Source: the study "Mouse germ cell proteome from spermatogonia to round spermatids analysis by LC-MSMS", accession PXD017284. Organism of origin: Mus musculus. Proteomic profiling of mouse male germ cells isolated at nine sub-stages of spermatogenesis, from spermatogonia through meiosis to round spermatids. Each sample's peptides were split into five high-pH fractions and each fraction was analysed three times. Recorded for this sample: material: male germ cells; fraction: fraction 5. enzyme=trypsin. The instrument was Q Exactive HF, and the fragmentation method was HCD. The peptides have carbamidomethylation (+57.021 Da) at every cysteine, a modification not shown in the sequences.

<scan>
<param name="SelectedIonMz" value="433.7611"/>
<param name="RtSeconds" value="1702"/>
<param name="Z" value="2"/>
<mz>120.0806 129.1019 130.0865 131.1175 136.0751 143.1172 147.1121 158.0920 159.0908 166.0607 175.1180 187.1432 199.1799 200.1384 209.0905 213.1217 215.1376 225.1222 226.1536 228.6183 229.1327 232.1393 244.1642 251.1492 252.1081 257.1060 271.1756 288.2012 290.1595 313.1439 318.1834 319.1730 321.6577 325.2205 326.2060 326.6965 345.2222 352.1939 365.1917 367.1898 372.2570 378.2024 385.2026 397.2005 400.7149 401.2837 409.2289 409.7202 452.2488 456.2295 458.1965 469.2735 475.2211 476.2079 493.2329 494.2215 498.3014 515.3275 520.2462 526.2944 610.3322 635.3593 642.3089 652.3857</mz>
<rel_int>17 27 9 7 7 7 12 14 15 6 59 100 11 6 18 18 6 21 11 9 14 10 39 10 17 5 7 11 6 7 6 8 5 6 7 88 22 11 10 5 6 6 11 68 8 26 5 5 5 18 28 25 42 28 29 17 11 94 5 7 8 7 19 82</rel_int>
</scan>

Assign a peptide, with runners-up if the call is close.
TLHNLLR
ID confidence: confident, 99%
Close rivals: none in contention

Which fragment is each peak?
m/z 158.0920: y1-NH3
m/z 175.1180: y1
m/z 187.1432: a2
m/z 215.1376: b2
m/z 251.1492: LH internal
m/z 252.1081: HN internal
m/z 271.1756: y2-NH3
m/z 288.2012: y2
m/z 318.1834: y5-NH3^2
m/z 326.6965: y5^2
m/z 352.1939: b3
m/z 365.1917: LHN internal
m/z 401.2837: y3
m/z 498.3014: y4-NH3
m/z 515.3275: y4
m/z 635.3593: y5-NH3
m/z 652.3857: y5

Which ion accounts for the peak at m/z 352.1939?
m/z 352.1939 is identified as b3, representing the first 3 residues (TLH), charge 1+.